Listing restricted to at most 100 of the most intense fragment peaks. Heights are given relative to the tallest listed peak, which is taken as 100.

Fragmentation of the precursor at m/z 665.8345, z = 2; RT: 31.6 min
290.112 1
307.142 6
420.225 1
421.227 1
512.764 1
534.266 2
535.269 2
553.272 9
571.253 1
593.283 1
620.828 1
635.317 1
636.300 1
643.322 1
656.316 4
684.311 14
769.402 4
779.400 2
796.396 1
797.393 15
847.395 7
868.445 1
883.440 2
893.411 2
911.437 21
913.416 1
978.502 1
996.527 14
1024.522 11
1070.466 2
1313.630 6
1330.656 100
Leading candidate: RPSPDMINIC[Carbamidomethyl]K [confident]
Molecular formula: C55H95N17O17S2 | Calculated mass: 1329.6533 Da | Mass error: +0.8 ppm | Matched intensity: 87% | Bond coverage: 6 of 10 | Observed mass: 1329.654 Da
Identified fragments: y2-17 (290.112); y2 (307.142); y3 (420.225); b9^2+ (512.764); y4 (534.266); b5 (553.272); internal-PDMIN (571.253); a6 (656.316); b6 (684.311); a7 (769.402); b7 (797.393); a8 (883.440); y7 (893.411); b8 (911.437); a9 (996.527); b9 (1024.522); precursor (1330.656)

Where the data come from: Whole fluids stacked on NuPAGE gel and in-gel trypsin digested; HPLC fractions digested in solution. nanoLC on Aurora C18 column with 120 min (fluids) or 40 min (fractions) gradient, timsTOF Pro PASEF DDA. Cleaved with trypsin. The experiment used timsTOF Pro as its mass spectrometer.